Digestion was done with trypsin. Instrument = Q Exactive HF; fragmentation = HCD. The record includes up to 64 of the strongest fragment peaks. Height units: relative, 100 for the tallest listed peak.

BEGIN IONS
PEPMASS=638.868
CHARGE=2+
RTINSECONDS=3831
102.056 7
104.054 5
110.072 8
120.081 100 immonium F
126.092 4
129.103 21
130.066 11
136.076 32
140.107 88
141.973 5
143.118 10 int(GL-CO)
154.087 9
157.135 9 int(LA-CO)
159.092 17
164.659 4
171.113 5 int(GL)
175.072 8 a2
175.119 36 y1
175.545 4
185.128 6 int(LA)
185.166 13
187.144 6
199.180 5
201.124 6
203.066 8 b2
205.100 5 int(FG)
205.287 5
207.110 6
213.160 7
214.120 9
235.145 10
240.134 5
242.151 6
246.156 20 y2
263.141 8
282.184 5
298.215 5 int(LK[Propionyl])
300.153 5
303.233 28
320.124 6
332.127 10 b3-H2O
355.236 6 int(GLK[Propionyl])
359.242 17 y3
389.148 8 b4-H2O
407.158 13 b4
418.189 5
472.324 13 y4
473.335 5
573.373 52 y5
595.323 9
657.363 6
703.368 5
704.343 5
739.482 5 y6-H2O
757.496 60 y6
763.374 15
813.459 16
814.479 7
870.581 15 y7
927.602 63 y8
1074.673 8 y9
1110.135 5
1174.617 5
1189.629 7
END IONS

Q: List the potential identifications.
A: DSFGLK[Propionyl]TLLAR
Confidence in the match: highly likely
Could also be: nothing close

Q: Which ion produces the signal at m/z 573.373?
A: The annotation at m/z 573.373 is y5, which stands for the last 5 residues (TLLAR), charge 1+.